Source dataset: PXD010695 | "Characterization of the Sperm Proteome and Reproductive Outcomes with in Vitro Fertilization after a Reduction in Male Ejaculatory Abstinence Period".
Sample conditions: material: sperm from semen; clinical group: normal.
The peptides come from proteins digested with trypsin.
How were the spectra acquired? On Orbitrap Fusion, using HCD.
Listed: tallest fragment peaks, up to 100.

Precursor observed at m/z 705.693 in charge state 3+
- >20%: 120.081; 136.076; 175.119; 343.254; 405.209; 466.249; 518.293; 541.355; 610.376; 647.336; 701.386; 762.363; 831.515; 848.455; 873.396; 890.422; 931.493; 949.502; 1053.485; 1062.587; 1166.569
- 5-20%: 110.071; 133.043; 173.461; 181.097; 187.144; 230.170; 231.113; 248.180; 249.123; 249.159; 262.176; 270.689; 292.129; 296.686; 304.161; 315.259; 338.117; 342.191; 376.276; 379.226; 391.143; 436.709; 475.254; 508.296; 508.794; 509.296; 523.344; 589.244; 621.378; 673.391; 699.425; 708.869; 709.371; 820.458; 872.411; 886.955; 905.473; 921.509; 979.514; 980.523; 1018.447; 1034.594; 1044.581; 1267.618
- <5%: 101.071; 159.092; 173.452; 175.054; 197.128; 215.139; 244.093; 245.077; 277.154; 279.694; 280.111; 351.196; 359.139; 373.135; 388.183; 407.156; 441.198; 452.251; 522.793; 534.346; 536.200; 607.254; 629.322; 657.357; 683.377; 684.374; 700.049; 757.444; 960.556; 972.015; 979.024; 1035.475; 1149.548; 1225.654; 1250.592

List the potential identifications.
[TMT6plex]-IPTC[Carbamidomethyl]FTLYQDEITER
Confidence in the match: 99%

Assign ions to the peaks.
imm(Q) = 101.071 | imm(F) = 120.081 | imm(C(cam)) = 133.043 | imm(Y) = 136.076 | y1 = 175.119 | int TL-CO = 187.144 | int TL-H2O = 197.128 | int TL = 215.139 | cleaved tag = 230.170 | int FT-H2O = 231.113 | int QD = 244.093 | int DE = 245.077 | int FT = 249.123 | int LY-CO = 249.159 | int LY = 277.154 | int YQ = 292.129 | y2 = 304.161 | a1 = 315.259 | b1 = 343.254 | int PTC[Carbamidomethyl] = 359.139 | int QDE = 373.135 | y3-NH3 = 388.183 | y3 = 405.209 | int YQD = 407.156 | y7-H2O++ = 436.709 | y4 = 518.293 | b3-H2O = 523.344 | int YQDE = 536.200 | b3 = 541.355 | int PTC[Carbamidomethyl]FT = 607.254 | y5-H2O = 629.322 | y5 = 647.336 | a4 = 673.391 | b4-H2O = 683.377 | b4 = 701.386 | y6 = 762.363 | a5 = 820.458 | b5 = 848.455 | y7-H2O = 872.411 | y7-NH3 = 873.396 | y7 = 890.422 | a6 = 921.509 | b6-H2O = 931.493 | b6 = 949.502 | a7 = 1034.594 | y8-H2O = 1035.475 | b7-H2O = 1044.581 | y8 = 1053.485 | b7 = 1062.587 | y9-NH3 = 1149.548 | y9 = 1166.569 | b8 = 1225.654 | y10-NH3 = 1250.592 | y10 = 1267.618

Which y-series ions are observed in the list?
y1, y2, y3, y4, y5, y6, y7, y8, y9 and y10.

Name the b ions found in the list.
b1, b3, b4, b5, b6, b7 and b8.

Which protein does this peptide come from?
Autophagy protein 5 (ATG5, Q9H1Y0), residues 16 to 30.